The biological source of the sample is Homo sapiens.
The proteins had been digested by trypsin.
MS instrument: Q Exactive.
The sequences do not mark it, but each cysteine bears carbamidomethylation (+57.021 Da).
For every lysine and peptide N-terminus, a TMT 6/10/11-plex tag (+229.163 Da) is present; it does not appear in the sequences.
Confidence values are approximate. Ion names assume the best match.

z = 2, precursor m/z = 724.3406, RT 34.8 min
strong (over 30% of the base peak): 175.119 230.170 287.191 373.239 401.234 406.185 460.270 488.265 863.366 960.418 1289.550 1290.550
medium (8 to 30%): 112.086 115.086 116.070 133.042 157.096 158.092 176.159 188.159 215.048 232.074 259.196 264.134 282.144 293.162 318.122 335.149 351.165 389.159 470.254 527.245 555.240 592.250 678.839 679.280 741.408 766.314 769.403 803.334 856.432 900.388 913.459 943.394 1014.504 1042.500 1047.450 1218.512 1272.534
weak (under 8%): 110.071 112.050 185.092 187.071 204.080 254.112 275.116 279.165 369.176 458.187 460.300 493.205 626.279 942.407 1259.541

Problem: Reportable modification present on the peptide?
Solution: None to report.

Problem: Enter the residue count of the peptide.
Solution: A total of 12 residues.

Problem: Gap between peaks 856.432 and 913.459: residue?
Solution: A difference of 57.027 is observed; it matches glycine (G), residue mass 57.021.

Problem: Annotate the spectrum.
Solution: 112.086: Imm-R-NH3, 133.042: Imm-C(cam), 157.096: SP-CO internal, 158.092: y_1-NH3, 175.119: y_1, 185.092: SP internal, 187.071: GE internal, 204.080: AC-CO internal, 230.170: cleaved tag, 232.074: AC internal, 259.196: a_1, 264.134: SPP-H2O internal, 282.144: SPP internal, 287.191: b_1, 318.122: y_2-NH3, 335.149: y_2, 369.176: SPPS internal, 373.239: a_2, 389.159: y_3-NH3, 401.234: b_2, 406.185: y_3, 458.187: PSSGE internal, 460.270: a_3, 470.254: b_3-H2O, 488.265: b_3, 555.240: PPSSGE internal, 592.250: y_5, 679.280: y_6, 741.408: a_6, 766.314: y_7, 769.403: b_6, 856.432: b_7, 863.366: y_8, 913.459: b_8, 942.407: y_9-H2O, 943.394: y_9-NH3, 960.418: y_9, 1014.504: a_9, 1042.500: b_9, 1047.450: y_10

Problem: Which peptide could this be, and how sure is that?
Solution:
1. GNSPPSSGEACR | 0.99

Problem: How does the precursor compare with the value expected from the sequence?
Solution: We calculate m/z 724.3435, so the error is -4.0 ppm.

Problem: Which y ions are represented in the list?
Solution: y1, y2, y3, y5, y6, y7, y8, y9 and y10.

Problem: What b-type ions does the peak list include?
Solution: b1, b2, b3, b6, b7, b8 and b9.

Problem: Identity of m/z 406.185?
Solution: The signal at m/z 406.185 corresponds to y_3, namely the last 3 residues (ACR), charge 1+.